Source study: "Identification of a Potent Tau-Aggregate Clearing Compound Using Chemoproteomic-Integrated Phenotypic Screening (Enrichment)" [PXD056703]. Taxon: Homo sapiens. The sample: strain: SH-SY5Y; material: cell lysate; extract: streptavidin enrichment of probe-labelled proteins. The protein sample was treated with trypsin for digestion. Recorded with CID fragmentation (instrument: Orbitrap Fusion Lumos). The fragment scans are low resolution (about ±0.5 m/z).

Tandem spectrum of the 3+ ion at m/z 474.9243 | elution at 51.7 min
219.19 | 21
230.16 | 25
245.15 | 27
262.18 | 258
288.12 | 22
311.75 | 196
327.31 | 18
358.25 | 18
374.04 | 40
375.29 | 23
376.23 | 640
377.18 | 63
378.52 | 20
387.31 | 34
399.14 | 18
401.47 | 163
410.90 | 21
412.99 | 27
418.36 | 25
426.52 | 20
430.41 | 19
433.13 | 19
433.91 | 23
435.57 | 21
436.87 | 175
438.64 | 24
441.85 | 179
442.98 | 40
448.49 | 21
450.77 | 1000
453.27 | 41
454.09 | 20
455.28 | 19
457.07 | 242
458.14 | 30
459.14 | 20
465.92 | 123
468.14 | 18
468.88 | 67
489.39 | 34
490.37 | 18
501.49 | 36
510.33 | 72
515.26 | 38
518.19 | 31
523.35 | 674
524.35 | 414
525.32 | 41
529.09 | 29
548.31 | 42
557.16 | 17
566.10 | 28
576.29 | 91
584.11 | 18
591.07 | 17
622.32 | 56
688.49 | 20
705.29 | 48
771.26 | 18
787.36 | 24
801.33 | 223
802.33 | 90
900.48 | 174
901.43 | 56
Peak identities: y2^2 at 262.18, y3^2 at 311.75, y1 at 376.23, y1 isotope at 377.18, b8^2 at 401.47, b9-H2O^2 at 441.85, b9^2 at 450.77, y2 at 523.35, y3 at 622.32, b8 at 801.33, b8 isotope at 802.33, b9 at 900.48, b9 isotope at 901.43
Putative peptide: LGHGSYGEVFK[TMT6plex] - 25%